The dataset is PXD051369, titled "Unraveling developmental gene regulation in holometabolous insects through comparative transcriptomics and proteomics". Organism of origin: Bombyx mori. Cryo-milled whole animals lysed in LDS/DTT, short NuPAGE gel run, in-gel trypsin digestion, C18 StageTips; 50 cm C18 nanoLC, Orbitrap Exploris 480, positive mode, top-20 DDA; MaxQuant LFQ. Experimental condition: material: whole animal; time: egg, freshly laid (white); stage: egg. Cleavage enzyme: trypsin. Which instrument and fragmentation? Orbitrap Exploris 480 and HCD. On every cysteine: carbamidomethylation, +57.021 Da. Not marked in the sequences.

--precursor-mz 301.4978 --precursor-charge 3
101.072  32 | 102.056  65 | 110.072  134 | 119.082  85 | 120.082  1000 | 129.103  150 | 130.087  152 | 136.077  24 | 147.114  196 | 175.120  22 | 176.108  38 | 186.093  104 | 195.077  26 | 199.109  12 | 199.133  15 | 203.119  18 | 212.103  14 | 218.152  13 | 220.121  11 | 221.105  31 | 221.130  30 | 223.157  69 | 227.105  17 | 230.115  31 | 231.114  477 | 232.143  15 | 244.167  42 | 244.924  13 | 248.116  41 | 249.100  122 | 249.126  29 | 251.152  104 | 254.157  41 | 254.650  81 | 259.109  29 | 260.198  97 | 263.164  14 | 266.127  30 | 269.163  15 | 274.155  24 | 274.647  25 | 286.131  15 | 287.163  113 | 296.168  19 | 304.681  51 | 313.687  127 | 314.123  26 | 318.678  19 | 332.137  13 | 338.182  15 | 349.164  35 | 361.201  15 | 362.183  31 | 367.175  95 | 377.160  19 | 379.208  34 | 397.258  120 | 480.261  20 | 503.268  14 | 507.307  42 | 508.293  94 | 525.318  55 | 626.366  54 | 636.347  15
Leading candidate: EFTQHIK
Estimated confidence: 0.99
Molecular formula: C41H63N11O12; Calculated monoisotopic mass: 901.4658 Da; Precursor error: +6.4 ppm; Bond coverage: 5 of 6; Protein match: ATP synthase subunit alpha (692926, Q2F5T3); Protein positions: 508-514
Peak assignments:
101.072 → immonium Q
102.056 → a1+
110.072 → immonium H
120.082 → immonium F
129.103 → y1-H2O+
130.087 → y1-NH3+
147.114 → y1+
199.133 → y3++
212.103 → int(TQ-H2O)
223.157 → int(HI-CO)
230.115 → int(TQ)
249.126 → a2+
251.152 → int(HI)
254.650 → y4-NH3++
259.109 → b2-H2O+
260.198 → y2+
263.164 → y4++
266.127 → int(QH)
304.681 → y5-H2O++
313.687 → y5++
349.164 → int(TQH-H2O)
367.175 → int(TQH)
397.258 → y3+
480.261 → int(TQHI)
507.307 → y4-H2O+
508.293 → y4-NH3+
525.318 → y4+
626.366 → y5+